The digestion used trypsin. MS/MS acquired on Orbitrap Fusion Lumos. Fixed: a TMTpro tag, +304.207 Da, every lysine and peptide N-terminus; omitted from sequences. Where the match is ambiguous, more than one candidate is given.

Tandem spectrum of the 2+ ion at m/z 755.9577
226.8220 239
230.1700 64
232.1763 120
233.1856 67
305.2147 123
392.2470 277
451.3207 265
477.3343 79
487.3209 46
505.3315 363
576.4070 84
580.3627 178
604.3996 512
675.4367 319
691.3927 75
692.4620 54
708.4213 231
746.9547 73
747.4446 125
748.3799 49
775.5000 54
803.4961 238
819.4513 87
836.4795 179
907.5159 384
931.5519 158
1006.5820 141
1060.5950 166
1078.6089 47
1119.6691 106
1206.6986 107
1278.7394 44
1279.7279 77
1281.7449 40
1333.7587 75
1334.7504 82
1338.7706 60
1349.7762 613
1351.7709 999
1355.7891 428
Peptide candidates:
1) SLVAQQEK [firm]
Formula: C54[13C]14H117N13[15N]4O20
Error: -0.2 ppm
Explained intensity: 57%
Bond coverage: 7 of 7
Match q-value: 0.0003
Precursor neutral mass: 1509.901 Da
Order taken from the database: none
Fragment matches: 305.2147: whole tag, 392.2470: b1+, 451.3207: y1+, 477.3343: a2+, 487.3209: b2-H2O+, 505.3315: b2+, 576.4070: a3+, 580.3627: y2+, 604.3996: b3+, 675.4367: b4+, 691.3927: y3-NH3+, 708.4213: y3+, 746.9547: precursor-H2O++, 747.4446: precursor-NH3++, 775.5000: a5+, 803.4961: b5+, 819.4513: y4-NH3+, 836.4795: y4+, 907.5159: y5+, 931.5519: b6+, 1006.5820: y6+, 1060.5950: b7+, 1119.6691: y7+